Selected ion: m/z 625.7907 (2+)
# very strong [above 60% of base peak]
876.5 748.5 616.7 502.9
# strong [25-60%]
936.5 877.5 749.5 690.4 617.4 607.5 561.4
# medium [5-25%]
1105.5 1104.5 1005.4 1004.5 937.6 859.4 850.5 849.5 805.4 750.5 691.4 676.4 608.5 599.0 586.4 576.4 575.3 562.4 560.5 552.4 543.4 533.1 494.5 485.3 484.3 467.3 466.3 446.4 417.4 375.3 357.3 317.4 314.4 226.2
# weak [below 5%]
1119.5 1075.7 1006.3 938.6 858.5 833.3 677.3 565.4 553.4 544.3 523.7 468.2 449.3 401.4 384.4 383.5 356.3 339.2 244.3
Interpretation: MDKWDEEAVK
Assignment confidence: 99%
Modified residues: none | Formula: C54H83N13O19S | Precursor mass error: +1.6 ppm | Intensity explained: 57% | Observed mass: 1249.567 Da | Order taken from the database: none
Identified fragments: 317.4 -> y3 | 357.3 -> b3-H2O | 375.3 -> b3 | 446.4 -> y4 | 502.9 -> y8++ | 543.4 -> b4-H2O | 560.5 -> y9++ | 561.4 -> b4 | 562.4 -> b4 isotope | 575.3 -> y5 | 576.4 -> y5 isotope | 616.7 -> precursor-H2O++ | 676.4 -> b5 | 677.3 -> b5 isotope | 690.4 -> y6 | 691.4 -> y6 isotope | 805.4 -> b6 | 858.5 -> y7-H2O | 859.4 -> y7-NH3 | 876.5 -> y7 | 877.5 -> y7 isotope | 1004.5 -> y8 | 1005.4 -> b8 | 1006.3 -> b8 isotope | 1104.5 -> b9 | 1105.5 -> b9 isotope | 1119.5 -> y9

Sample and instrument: Organisms in this study: Bathymodiolus thermophilus and Bathymodiolus azoricus. Sample conditions: material: gill tissue. Proteolysis: trypsin. Low-resolution MS/MS; allow 0.5 m/z on fragment masses.